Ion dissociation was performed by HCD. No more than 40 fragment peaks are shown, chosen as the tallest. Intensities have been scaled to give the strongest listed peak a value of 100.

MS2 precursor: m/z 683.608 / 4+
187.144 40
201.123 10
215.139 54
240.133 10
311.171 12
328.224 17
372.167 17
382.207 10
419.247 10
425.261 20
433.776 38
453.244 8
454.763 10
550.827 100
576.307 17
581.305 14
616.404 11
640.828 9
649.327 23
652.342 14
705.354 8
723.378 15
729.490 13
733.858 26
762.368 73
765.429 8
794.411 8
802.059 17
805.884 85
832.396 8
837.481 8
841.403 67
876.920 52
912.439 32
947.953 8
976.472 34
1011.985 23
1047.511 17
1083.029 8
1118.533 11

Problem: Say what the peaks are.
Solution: 425.26 y3 +HLR, 576.31 y12 2+, 640.83 y13 2+ +E, 705.35 y14 2+ +E, 733.86 y15 2+ +G, 762.37 y16 2+ +G, 805.88 y17 2+ +S, 841.40 y18 2+ +A, 876.92 y19 2+ +A, 912.44 y20 2+ +A, 947.95 y21 2+ +A, 976.47 y22 2+ +G, 1011.99 y23 2+ +A, 1047.51 y24 2+ +A, 1083.03 y25 2+ +A, 1118.53 y26 2+ +A, 802.06 y28 3+ +PA, 215.14 b2 +TL, 328.22 b3 +L, 837.48 b10, 832.40 y18-H2O 2+, 187.14 a2, 240.13 internal-PAA, 311.17 internal-PAAA, 382.21 internal-PAAAA, 453.24 internal-PAAAAA

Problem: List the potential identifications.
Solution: TLLPAAAAAGAAAASGGEEGVGGAGGRDHLR, 99%

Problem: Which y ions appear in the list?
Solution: y3, y12, y13, y14, y15, y16, y17, y18, y19, y20, y21, y22, y23, y24, y25, y26 and y28.

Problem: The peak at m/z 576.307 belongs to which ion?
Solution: Peak at m/z 576.307, assigned y12 2+: the last 12 residues (GVGGAGGRDHLR), charge 2+.

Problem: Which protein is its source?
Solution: Exocyst complex component 8 (EXOC8, Q8IYI6), residues 104 to 134.